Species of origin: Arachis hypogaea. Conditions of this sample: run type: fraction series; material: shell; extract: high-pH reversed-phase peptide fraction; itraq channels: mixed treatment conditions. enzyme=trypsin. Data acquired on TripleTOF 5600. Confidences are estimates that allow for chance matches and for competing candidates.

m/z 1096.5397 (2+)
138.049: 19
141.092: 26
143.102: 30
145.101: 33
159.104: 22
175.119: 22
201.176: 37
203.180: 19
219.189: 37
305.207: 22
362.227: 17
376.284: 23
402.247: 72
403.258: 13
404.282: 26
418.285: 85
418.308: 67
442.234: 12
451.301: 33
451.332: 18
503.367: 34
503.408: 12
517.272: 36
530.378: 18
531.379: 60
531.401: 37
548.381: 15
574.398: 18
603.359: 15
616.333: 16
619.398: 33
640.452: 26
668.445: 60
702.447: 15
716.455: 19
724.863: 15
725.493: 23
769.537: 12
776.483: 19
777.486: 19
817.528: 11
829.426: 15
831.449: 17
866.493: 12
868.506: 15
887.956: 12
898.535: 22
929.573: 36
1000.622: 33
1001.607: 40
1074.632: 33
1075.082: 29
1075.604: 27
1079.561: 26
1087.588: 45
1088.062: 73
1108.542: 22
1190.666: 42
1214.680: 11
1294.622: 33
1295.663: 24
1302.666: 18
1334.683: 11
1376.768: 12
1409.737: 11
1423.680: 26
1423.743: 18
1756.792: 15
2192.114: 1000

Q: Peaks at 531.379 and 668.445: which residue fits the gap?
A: Peak-to-peak difference 137.066; matches histidine (H), residue mass 137.059.

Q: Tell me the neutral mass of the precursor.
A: Neutral mass = 2 × (m/z − 1.00728) = 2191.065 Da.

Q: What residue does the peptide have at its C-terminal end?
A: Arginine, R.

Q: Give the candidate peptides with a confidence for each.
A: [iTRAQ8plex]-LLHTEGENYSQVDLNR, 99%

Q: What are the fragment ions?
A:
mz,ion
175.119,y(1)
402.247,y(3)
517.272,y(4)
531.379,b(2)
616.333,y(5)
640.452,a(3)
668.445,b(3)
724.863,b(10)++
829.426,b(12)-H2O++
898.535,b(5)
1088.062,precursor-NH3++
1108.542,y(9)
1294.622,y(11)
1756.792,y(15)-H2O

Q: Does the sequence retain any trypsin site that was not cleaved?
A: No.

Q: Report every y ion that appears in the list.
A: y1, y3, y4, y5, y9 and y11.

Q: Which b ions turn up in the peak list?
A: b2, b3, b5 and b10.